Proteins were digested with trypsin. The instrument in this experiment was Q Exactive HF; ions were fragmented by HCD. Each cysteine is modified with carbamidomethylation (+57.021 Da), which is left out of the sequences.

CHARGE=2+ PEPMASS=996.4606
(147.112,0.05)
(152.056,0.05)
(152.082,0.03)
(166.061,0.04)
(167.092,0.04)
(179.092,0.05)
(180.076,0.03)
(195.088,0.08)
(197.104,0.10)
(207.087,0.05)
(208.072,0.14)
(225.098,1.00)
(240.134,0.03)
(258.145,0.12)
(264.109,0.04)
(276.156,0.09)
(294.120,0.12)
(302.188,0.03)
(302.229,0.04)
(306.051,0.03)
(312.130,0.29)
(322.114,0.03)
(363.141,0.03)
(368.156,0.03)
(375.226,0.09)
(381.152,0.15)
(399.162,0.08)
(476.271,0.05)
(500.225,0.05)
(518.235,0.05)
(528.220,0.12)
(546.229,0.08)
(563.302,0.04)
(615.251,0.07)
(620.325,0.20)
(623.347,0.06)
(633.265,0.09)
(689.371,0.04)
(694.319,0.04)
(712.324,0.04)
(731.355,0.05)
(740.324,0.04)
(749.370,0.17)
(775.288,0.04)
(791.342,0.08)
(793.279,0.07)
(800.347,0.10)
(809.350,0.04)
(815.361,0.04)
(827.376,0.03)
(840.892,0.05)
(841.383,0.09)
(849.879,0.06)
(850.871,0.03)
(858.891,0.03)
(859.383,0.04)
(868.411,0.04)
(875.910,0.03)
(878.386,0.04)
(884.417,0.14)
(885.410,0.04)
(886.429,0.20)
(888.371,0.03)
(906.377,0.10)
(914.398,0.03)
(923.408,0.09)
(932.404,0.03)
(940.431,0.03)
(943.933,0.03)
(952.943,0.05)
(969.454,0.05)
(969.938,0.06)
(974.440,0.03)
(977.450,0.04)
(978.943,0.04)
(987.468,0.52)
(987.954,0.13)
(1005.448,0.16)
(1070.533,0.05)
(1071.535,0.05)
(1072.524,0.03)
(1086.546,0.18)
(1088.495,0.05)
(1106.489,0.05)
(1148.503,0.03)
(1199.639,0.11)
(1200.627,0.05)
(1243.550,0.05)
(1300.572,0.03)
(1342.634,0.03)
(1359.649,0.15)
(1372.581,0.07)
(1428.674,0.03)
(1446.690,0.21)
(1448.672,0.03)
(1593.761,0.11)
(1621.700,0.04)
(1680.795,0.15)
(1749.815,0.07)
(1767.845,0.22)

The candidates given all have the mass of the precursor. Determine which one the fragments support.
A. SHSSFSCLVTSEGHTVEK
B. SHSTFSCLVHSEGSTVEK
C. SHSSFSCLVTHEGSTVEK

C, SHSSFSCLVTHEGSTVEK. Matched b and y ions: 28 for A, 20 for B and 33 for C.

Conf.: secure
Peak assignments: 147.112 y1, 276.156 y2, 375.226 y3, 476.271 y4, 563.302 y5, 620.325 y6, 749.370 y7, 886.429 y8, 987.468 y9, 1086.546 y10, 1199.639 y11, 1359.649 y12, 1446.690 y13, 1593.761 y14, 1680.795 y15, 840.892 y15 2+, 1767.845 y16, 884.417 y16 2+, 952.943 y17 2+, 225.098 b2, 312.130 b3, 399.162 b4, 546.229 b5, 633.265 b6, 793.279 b7, 906.377 b8, 1005.448 b9, 1106.489 b10, 1243.550 b11, 1372.581 b12, 809.350 b15 2+, 858.891 b16 2+, 923.408 b17 2+, 258.145 y2-H2O, 731.355 y7-H2O, 868.411 y8-H2O, 969.454 y9-H2O, 1342.634 y12-NH3, 1428.674 y13-H2O, 1749.815 y16-H2O, 875.910 y16-NH3 2+, 943.933 y17-H2O 2+, 207.087 b2-H2O, 294.120 b3-H2O, 381.152 b4-H2O, 528.220 b5-H2O, 615.251 b6-H2O, 775.288 b7-H2O, 888.371 b8-H2O, 1088.495 b10-H2O, 800.347 b15-H2O 2+, 849.879 b16-H2O 2+, 914.398 b17-H2O 2+, 197.104 a2, 518.235 a5, 878.386 a8, 977.450 a9, 987.954 precursor-NH3 2+, 368.156 THE internal